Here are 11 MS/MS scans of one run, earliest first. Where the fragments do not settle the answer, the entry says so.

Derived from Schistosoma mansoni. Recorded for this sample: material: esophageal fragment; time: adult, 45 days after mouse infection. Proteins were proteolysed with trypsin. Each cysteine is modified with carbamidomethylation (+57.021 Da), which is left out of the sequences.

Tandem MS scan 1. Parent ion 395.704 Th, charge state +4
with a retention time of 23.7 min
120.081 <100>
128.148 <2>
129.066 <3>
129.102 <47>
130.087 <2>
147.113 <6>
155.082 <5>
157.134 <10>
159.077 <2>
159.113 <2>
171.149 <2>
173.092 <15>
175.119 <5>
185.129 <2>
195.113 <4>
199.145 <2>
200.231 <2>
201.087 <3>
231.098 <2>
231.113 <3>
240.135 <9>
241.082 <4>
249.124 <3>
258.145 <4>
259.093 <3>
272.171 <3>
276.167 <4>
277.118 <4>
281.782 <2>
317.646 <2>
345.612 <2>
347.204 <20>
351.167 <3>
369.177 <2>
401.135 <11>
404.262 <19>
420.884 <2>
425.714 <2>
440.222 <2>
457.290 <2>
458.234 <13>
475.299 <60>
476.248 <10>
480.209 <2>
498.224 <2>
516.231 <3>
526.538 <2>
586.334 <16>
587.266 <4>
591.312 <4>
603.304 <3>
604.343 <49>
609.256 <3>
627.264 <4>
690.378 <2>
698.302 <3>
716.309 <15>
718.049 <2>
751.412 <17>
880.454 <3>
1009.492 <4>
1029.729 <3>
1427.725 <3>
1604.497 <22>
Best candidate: LAEKEEEFEATRK
Confidence: secure, 99%
Modifications: none
What each peak is:
120.081 <100> = imm F
128.148 <2> = none
129.066 <3> = none
129.102 <47> = y1-H2O
130.087 <2> = y1-NH3
147.113 <6> = y1
155.082 <5> = AT-H2O internal
157.134 <10> = a2
159.077 <2> = none
159.113 <2> = none
171.149 <2> = none
173.092 <15> = AT internal
175.119 <5> = none
185.129 <2> = b2
195.113 <4> = none
199.145 <2> = none
200.231 <2> = none
201.087 <3> = AE internal
231.098 <2> = EE-CO internal
231.113 <3> = none
240.135 <9> = EK-H2O internal
241.082 <4> = EE-H2O internal
249.124 <3> = EF-CO internal
258.145 <4> = EK internal
259.093 <3> = EE internal
272.171 <3> = none
276.167 <4> = none
277.118 <4> = EF internal
281.782 <2> = none
317.646 <2> = none
345.612 <2> = none
347.204 <20> = none
351.167 <3> = none
369.177 <2> = none
401.135 <11> = none
404.262 <19> = y3
420.884 <2> = none
425.714 <2> = none
440.222 <2> = none
457.290 <2> = y4-H2O
458.234 <13> = EATR internal
475.299 <60> = y4
476.248 <10> = none
480.209 <2> = none
498.224 <2> = none
516.231 <3> = EKEE internal
526.538 <2> = none
586.334 <16> = y5-H2O
587.266 <4> = none
591.312 <4> = none
603.304 <3> = none
604.343 <49> = y5
609.256 <3> = none
627.264 <4> = none
690.378 <2> = none
698.302 <3> = none
716.309 <15> = none
718.049 <2> = none
751.412 <17> = y6
880.454 <3> = y7
1009.492 <4> = y8
1029.729 <3> = none
1427.725 <3> = none
1604.497 <22> = none

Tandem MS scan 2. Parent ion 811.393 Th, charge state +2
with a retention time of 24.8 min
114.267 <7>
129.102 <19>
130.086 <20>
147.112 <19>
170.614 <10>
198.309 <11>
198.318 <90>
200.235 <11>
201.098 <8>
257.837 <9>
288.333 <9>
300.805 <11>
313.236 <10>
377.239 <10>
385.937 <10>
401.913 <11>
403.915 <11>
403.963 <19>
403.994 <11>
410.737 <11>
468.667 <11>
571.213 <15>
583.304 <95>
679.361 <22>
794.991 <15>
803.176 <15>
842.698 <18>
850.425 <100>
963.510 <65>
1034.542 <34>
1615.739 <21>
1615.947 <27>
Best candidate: ASSNNNALGNSSGSTLK
Confidence: probable, 90%
Modifications: none | Protein's organism: Schistosoma mansoni
What each peak is:
114.267 <7> = none
129.102 <19> = y1-H2O
130.086 <20> = y1-NH3
147.112 <19> = y1
170.614 <10> = none
198.309 <11> = none
198.318 <90> = none
200.235 <11> = none
201.098 <8> = none
257.837 <9> = none
288.333 <9> = none
300.805 <11> = none
313.236 <10> = none
377.239 <10> = none
385.937 <10> = none
401.913 <11> = none
403.915 <11> = none
403.963 <19> = none
403.994 <11> = none
410.737 <11> = none
468.667 <11> = none
571.213 <15> = b6-NH3
583.304 <95> = none
679.361 <22> = y7
794.991 <15> = none
803.176 <15> = none
842.698 <18> = none
850.425 <100> = y9
963.510 <65> = y10
1034.542 <34> = y11
1615.739 <21> = none
1615.947 <27> = none

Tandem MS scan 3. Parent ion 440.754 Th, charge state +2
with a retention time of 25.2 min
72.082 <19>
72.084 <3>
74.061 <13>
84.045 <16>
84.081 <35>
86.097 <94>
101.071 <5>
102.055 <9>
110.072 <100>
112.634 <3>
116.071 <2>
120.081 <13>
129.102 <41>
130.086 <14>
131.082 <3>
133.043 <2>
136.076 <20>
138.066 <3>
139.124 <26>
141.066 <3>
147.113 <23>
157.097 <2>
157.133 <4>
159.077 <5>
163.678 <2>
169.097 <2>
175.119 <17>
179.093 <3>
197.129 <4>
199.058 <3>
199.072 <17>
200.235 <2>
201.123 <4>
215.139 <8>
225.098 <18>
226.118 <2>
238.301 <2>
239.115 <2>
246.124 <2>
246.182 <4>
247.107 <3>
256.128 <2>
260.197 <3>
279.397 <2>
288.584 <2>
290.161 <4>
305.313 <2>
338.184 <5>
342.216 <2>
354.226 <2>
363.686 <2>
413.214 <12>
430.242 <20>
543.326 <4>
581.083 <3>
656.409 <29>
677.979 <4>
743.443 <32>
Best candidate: HSLIPASR
Confidence: secure, 99%
Modifications: none
What each peak is:
72.082 <19> = none
72.084 <3> = none
74.061 <13> = none
84.045 <16> = none
84.081 <35> = none
86.097 <94> = imm L/I
101.071 <5> = none
102.055 <9> = none
110.072 <100> = imm H
112.634 <3> = none
116.071 <2> = none
120.081 <13> = none
129.102 <41> = none
130.086 <14> = none
131.082 <3> = AS-CO internal
133.043 <2> = none
136.076 <20> = none
138.066 <3> = none
139.124 <26> = none
141.066 <3> = AS-H2O internal
147.113 <23> = none
157.097 <2> = none
157.133 <4> = none
159.077 <5> = AS internal
163.678 <2> = none
169.097 <2> = PA internal
175.119 <17> = y1
179.093 <3> = none
197.129 <4> = none
199.058 <3> = none
199.072 <17> = none
200.235 <2> = none
201.123 <4> = SL internal
215.139 <8> = none
225.098 <18> = b2
226.118 <2> = none
238.301 <2> = none
239.115 <2> = none
246.124 <2> = none
246.182 <4> = none
247.107 <3> = none
256.128 <2> = PAS internal
260.197 <3> = none
279.397 <2> = none
288.584 <2> = none
290.161 <4> = none
305.313 <2> = none
338.184 <5> = b3
342.216 <2> = none
354.226 <2> = none
363.686 <2> = none
413.214 <12> = y4-NH3
430.242 <20> = y4
543.326 <4> = y5
581.083 <3> = none
656.409 <29> = y6
677.979 <4> = none
743.443 <32> = y7

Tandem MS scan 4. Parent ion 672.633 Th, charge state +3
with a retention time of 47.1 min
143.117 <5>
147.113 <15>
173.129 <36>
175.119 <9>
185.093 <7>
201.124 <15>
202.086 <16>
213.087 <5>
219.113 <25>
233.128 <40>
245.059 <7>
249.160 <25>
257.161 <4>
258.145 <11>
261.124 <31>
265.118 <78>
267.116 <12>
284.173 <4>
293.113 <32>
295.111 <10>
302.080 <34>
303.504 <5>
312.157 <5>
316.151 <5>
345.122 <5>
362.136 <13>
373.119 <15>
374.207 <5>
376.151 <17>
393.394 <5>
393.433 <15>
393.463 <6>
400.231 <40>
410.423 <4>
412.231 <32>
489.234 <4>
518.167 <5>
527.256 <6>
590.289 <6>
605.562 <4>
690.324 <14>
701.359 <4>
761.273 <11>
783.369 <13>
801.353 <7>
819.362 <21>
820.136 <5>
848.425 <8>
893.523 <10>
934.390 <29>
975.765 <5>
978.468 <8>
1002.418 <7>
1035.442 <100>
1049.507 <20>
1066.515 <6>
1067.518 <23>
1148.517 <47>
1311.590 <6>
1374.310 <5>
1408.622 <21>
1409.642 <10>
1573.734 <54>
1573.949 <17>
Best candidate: YESIDPYLTDEYDHQK
Confidence: secure, 99%
Modifications: none
What each peak is:
143.117 <5> = none
147.113 <15> = y1
173.129 <36> = SI-CO internal
175.119 <9> = none
185.093 <7> = DP-CO internal
201.124 <15> = SI internal
202.086 <16> = none
213.087 <5> = DP internal
219.113 <25> = none
233.128 <40> = PY-CO internal
245.059 <7> = none
249.160 <25> = none
257.161 <4> = y2-H2O
258.145 <11> = y2-NH3
261.124 <31> = PY internal
265.118 <78> = a2
267.116 <12> = none
284.173 <4> = none
293.113 <32> = b2
295.111 <10> = none
302.080 <34> = none
303.504 <5> = none
312.157 <5> = none
316.151 <5> = SID internal
345.122 <5> = none
362.136 <13> = b3-H2O
373.119 <15> = none
374.207 <5> = PYL internal
376.151 <17> = DPY internal
393.394 <5> = none
393.433 <15> = none
393.463 <6> = none
400.231 <40> = none
410.423 <4> = none
412.231 <32> = y3
489.234 <4> = IDPY internal
518.167 <5> = none
527.256 <6> = y4
590.289 <6> = none
605.562 <4> = none
690.324 <14> = y5
701.359 <4> = none
761.273 <11> = none
783.369 <13> = none
801.353 <7> = y6-H2O
819.362 <21> = y6
820.136 <5> = none
848.425 <8> = none
893.523 <10> = none
934.390 <29> = y7
975.765 <5> = none
978.468 <8> = none
1002.418 <7> = none
1035.442 <100> = y8
1049.507 <20> = none
1066.515 <6> = none
1067.518 <23> = none
1148.517 <47> = y9
1311.590 <6> = y10
1374.310 <5> = none
1408.622 <21> = y11
1409.642 <10> = none
1573.734 <54> = none
1573.949 <17> = none

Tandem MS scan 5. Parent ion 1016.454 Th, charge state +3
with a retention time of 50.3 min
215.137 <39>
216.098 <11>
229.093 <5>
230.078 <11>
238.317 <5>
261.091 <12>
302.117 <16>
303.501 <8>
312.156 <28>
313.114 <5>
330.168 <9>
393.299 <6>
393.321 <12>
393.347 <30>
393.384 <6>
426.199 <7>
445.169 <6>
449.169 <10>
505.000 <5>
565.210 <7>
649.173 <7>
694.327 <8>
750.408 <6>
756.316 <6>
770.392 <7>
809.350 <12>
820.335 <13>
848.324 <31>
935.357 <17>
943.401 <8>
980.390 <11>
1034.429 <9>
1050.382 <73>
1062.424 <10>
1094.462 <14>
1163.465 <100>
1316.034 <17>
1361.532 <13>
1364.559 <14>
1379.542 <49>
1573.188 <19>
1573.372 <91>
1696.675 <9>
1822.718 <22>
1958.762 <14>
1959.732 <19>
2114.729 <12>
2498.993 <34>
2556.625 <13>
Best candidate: TSMEFDHSDLSESNNQHLNNTNDLTIA
Confidence: probable, 90%
Modifications: none
What each peak is:
215.137 <39> = LT internal
216.098 <11> = NT internal
229.093 <5> = NN internal
230.078 <11> = ND internal
238.317 <5> = none
261.091 <12> = ME internal
302.117 <16> = b3-H2O
303.501 <8> = none
312.156 <28> = LSE-H2O internal
313.114 <5> = none
330.168 <9> = LSE internal
393.299 <6> = none
393.321 <12> = none
393.347 <30> = none
393.384 <6> = none
426.199 <7> = none
445.169 <6> = ESNN internal
449.169 <10> = b4
505.000 <5> = none
565.210 <7> = none
649.173 <7> = none
694.327 <8> = none
750.408 <6> = none
756.316 <6> = none
770.392 <7> = none
809.350 <12> = none
820.335 <13> = none
848.324 <31> = b7
935.357 <17> = b8
943.401 <8> = none
980.390 <11> = b17^2+
1034.429 <9> = none
1050.382 <73> = b9
1062.424 <10> = none
1094.462 <14> = none
1163.465 <100> = b10
1316.034 <17> = b23^2+
1361.532 <13> = b12-H2O
1364.559 <14> = none
1379.542 <49> = b12
1573.188 <19> = none
1573.372 <91> = none
1696.675 <9> = none
1822.718 <22> = b16
1958.762 <14> = none
1959.732 <19> = none
2114.729 <12> = none
2498.993 <34> = b22-NH3
2556.625 <13> = none

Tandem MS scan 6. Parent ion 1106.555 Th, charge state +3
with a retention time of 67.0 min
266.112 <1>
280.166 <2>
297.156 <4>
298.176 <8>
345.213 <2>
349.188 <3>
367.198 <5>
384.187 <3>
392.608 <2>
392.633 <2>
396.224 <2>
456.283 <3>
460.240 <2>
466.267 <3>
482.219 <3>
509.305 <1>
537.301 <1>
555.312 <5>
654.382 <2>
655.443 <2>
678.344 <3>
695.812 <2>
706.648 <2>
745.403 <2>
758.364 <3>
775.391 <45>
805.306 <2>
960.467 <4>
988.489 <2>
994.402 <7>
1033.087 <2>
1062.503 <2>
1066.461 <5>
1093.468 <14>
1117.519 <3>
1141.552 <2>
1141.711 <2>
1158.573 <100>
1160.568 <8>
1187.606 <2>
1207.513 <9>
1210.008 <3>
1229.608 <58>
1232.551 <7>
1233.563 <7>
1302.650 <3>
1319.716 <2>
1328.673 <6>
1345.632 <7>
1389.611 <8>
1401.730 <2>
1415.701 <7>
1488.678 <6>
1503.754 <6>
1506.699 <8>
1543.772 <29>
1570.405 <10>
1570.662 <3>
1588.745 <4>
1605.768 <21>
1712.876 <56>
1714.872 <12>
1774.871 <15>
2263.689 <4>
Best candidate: NPAGEDHCIVNLSVVPLSSVAPTGQPPVFCR
Confidence: probable, 90%
Modifications: only the fixed ones
What each peak is:
266.112 <1> = b3-NH3
280.166 <2> = PLS-H2O internal
297.156 <4> = none
298.176 <8> = PLS internal
345.213 <2> = none
349.188 <3> = none
367.198 <5> = none
384.187 <3> = PTGQ internal
392.608 <2> = none
392.633 <2> = none
396.224 <2> = none
456.283 <3> = none
460.240 <2> = none
466.267 <3> = none
482.219 <3> = y3
509.305 <1> = none
537.301 <1> = none
555.312 <5> = PLSSVA internal
654.382 <2> = none
655.443 <2> = none
678.344 <3> = y5
695.812 <2> = b13-NH3^2+
706.648 <2> = none
745.403 <2> = none
758.364 <3> = y6-NH3
775.391 <45> = y6
805.306 <2> = none
960.467 <4> = y8
988.489 <2> = none
994.402 <7> = b9
1033.087 <2> = none
1062.503 <2> = none
1066.461 <5> = none
1093.468 <14> = b10
1117.519 <3> = none
1141.552 <2> = y10-NH3
1141.711 <2> = none
1158.573 <100> = y10
1160.568 <8> = none
1187.606 <2> = none
1207.513 <9> = b11
1210.008 <3> = none
1229.608 <58> = y11
1232.551 <7> = none
1233.563 <7> = none
1302.650 <3> = none
1319.716 <2> = none
1328.673 <6> = y12
1345.632 <7> = none
1389.611 <8> = b13-H2O
1401.730 <2> = none
1415.701 <7> = y13
1488.678 <6> = b14-H2O
1503.754 <6> = none
1506.699 <8> = b14
1543.772 <29> = none
1570.405 <10> = none
1570.662 <3> = none
1588.745 <4> = b15-NH3
1605.768 <21> = b15
1712.876 <56> = y16
1714.872 <12> = none
1774.871 <15> = none
2263.689 <4> = none

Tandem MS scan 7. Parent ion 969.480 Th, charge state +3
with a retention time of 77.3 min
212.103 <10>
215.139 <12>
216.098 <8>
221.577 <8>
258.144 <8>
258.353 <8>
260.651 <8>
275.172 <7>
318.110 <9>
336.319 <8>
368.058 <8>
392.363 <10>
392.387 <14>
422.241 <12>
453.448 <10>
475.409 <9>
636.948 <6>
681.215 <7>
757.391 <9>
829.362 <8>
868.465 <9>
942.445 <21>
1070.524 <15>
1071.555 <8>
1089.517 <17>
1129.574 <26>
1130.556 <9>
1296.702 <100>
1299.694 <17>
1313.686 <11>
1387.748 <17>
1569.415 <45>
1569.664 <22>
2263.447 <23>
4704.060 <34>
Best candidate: SNDDAKPTLFTSQTTAVNFMTTLFQK
Confidence: probable, 90%
Modifications: none | Protein's organism: Schistosoma mansoni
What each peak is:
212.103 <10> = none
215.139 <12> = none
216.098 <8> = none
221.577 <8> = none
258.144 <8> = y2-NH3
258.353 <8> = none
260.651 <8> = none
275.172 <7> = y2
318.110 <9> = none
336.319 <8> = none
368.058 <8> = none
392.363 <10> = none
392.387 <14> = none
422.241 <12> = y3
453.448 <10> = none
475.409 <9> = none
636.948 <6> = none
681.215 <7> = none
757.391 <9> = none
829.362 <8> = b8
868.465 <9> = y7
942.445 <21> = b9
1070.524 <15> = none
1071.555 <8> = none
1089.517 <17> = b10
1129.574 <26> = y9
1130.556 <9> = none
1296.702 <100> = none
1299.694 <17> = y11
1313.686 <11> = none
1387.748 <17> = none
1569.415 <45> = none
1569.664 <22> = none
2263.447 <23> = none
4704.060 <34> = none

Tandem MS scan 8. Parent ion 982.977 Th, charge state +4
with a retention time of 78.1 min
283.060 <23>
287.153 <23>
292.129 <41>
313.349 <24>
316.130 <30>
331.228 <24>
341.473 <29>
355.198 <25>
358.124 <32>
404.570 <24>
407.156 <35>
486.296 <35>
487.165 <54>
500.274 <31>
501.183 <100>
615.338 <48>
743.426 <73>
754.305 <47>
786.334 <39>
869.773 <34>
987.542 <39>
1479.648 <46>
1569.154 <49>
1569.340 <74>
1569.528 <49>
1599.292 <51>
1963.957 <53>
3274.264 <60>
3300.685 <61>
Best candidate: M[Oxidation]IGNWEAAYQDLQTSLKLDYTDDANEAIKEIEPK
Confidence: uncertain, 60%
What each peak is:
283.060 <23> = none
287.153 <23> = none
292.129 <41> = none
313.349 <24> = none
316.130 <30> = none
331.228 <24> = none
341.473 <29> = none
355.198 <25> = y3-H2O
358.124 <32> = none
404.570 <24> = none
407.156 <35> = none
486.296 <35> = y4
487.165 <54> = none
500.274 <31> = none
501.183 <100> = none
615.338 <48> = y5
743.426 <73> = y6
754.305 <47> = none
786.334 <39> = none
869.773 <34> = none
987.542 <39> = none
1479.648 <46> = none
1569.154 <49> = none
1569.340 <74> = none
1569.528 <49> = none
1599.292 <51> = none
1963.957 <53> = y17
3274.264 <60> = none
3300.685 <61> = none

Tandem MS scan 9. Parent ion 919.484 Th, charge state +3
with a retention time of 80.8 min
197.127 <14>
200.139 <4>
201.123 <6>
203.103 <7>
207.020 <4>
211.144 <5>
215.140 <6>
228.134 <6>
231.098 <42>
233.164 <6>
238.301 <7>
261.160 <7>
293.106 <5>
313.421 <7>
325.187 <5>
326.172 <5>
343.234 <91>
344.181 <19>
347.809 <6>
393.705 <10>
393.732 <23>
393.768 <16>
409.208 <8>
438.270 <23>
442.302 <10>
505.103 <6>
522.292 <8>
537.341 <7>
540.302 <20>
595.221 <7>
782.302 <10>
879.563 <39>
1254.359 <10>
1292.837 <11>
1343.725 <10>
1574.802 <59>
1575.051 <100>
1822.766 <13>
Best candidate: TELLTLIDATTADSETSDPINLVPVK
Confidence: uncertain, 60%
What each peak is:
197.127 <14> = VP internal
200.139 <4> = IN-CO internal
201.123 <6> = none
203.103 <7> = a2
207.020 <4> = none
211.144 <5> = PI internal
215.140 <6> = LT internal
228.134 <6> = IN internal
231.098 <42> = b2
233.164 <6> = none
238.301 <7> = none
261.160 <7> = none
293.106 <5> = none
313.421 <7> = none
325.187 <5> = PIN internal
326.172 <5> = b3-H2O
343.234 <91> = y3
344.181 <19> = b3
347.809 <6> = none
393.705 <10> = none
393.732 <23> = none
393.768 <16> = none
409.208 <8> = none
438.270 <23> = PINL internal
442.302 <10> = y4
505.103 <6> = none
522.292 <8> = none
537.341 <7> = PINLV internal
540.302 <20> = b5-H2O
595.221 <7> = none
782.302 <10> = none
879.563 <39> = y8
1254.359 <10> = none
1292.837 <11> = none
1343.725 <10> = none
1574.802 <59> = none
1575.051 <100> = none
1822.766 <13> = none

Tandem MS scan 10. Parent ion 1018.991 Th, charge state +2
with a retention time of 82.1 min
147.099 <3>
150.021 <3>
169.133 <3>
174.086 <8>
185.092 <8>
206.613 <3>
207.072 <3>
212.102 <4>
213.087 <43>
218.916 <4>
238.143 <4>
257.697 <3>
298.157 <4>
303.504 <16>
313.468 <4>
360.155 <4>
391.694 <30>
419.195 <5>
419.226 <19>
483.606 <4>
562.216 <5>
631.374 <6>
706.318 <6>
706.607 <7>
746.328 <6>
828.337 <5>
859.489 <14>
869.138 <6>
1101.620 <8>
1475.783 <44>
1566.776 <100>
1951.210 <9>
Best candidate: DSPDFPNYLEEVLVGNTK
Confidence: probable, 90%
Modifications: none | Protein's organism: Schistosoma mansoni
What each peak is:
147.099 <3> = none
150.021 <3> = none
169.133 <3> = none
174.086 <8> = none
185.092 <8> = none
206.613 <3> = none
207.072 <3> = none
212.102 <4> = none
213.087 <43> = none
218.916 <4> = none
238.143 <4> = none
257.697 <3> = none
298.157 <4> = none
303.504 <16> = none
313.468 <4> = none
360.155 <4> = PDF internal
391.694 <30> = none
419.195 <5> = none
419.226 <19> = y4
483.606 <4> = none
562.216 <5> = b5
631.374 <6> = y6
706.318 <6> = none
706.607 <7> = none
746.328 <6> = none
828.337 <5> = none
859.489 <14> = y8
869.138 <6> = none
1101.620 <8> = y10
1475.783 <44> = y13
1566.776 <100> = none
1951.210 <9> = none

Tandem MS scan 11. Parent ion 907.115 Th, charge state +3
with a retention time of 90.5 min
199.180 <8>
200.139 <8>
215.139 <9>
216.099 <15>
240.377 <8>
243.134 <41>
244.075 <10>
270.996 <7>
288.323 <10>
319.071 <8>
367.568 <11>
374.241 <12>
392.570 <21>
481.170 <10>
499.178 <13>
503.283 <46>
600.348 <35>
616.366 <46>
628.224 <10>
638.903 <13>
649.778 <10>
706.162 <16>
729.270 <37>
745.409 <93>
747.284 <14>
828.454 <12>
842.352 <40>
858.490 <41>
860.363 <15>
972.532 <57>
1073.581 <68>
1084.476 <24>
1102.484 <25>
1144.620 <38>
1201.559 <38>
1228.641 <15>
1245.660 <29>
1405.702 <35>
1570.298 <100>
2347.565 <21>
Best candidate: GGGTDEETIIEVLCTATNIEIENIK
Confidence: secure, 99%
Modifications: only the fixed ones | Protein's organism: Schistosoma mansoni
What each peak is:
199.180 <8> = none
200.139 <8> = none
215.139 <9> = TI internal
216.099 <15> = TN internal
240.377 <8> = none
243.134 <41> = IE internal
244.075 <10> = none
270.996 <7> = none
288.323 <10> = none
319.071 <8> = none
367.568 <11> = none
374.241 <12> = y3
392.570 <21> = none
481.170 <10> = none
499.178 <13> = b6-H2O
503.283 <46> = y4
600.348 <35> = none
616.366 <46> = y5
628.224 <10> = b7-H2O
638.903 <13> = none
649.778 <10> = none
706.162 <16> = none
729.270 <37> = b8-H2O
745.409 <93> = y6
747.284 <14> = b8
828.454 <12> = none
842.352 <40> = b9-H2O
858.490 <41> = y7
860.363 <15> = b9
972.532 <57> = y8
1073.581 <68> = y9
1084.476 <24> = b11-H2O
1102.484 <25> = b11
1144.620 <38> = y10
1201.559 <38> = b12
1228.641 <15> = y11-NH3
1245.660 <29> = y11
1405.702 <35> = y12
1570.298 <100> = none
2347.565 <21> = none